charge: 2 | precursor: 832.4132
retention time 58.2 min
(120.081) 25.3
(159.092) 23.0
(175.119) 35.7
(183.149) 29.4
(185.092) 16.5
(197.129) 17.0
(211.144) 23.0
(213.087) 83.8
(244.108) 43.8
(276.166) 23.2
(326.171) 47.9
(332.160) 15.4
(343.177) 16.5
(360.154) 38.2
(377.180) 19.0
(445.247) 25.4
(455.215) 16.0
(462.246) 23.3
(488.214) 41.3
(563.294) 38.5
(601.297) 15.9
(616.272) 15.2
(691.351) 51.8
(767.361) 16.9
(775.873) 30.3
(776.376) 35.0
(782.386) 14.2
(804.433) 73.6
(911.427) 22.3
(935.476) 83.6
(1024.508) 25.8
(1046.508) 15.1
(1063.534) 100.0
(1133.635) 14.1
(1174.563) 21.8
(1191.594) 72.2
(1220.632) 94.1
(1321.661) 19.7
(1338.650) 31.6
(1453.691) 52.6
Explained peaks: y1+ at 175.12, y2+ at 276.17, y3+ at 462.25, y4+ at 563.29, y5+ at 691.35, y6+ at 804.43, y7+ at 935.48, y8+ at 1063.53, y9+ at 1191.59, y10+ at 1338.65, y11+ at 1453.69, y12++ at 775.87, b2+ at 211.14, b3+ at 326.17, b5+ at 601.30, y8-NH3+ at 1046.51, y9-NH3+ at 1174.56, y12-NH3++ at 767.36, a2+ at 183.15, PD-CO internal at 185.09, PD internal at 213.09, PDF internal at 360.15, PDFQ internal at 488.21, PDFQQ internal at 616.27, F immonium at 120.08, W immonium at 159.09, y12++ isotope at 776.38
Assignment: LPDFQQMLQTWTR, very high
Modifications: none | Precursor error: -4.2 ppm | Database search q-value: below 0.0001 | Residues whose order the peaks leave open: none

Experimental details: Protease for the digest: trypsin. Note that the instrument was Q Exactive.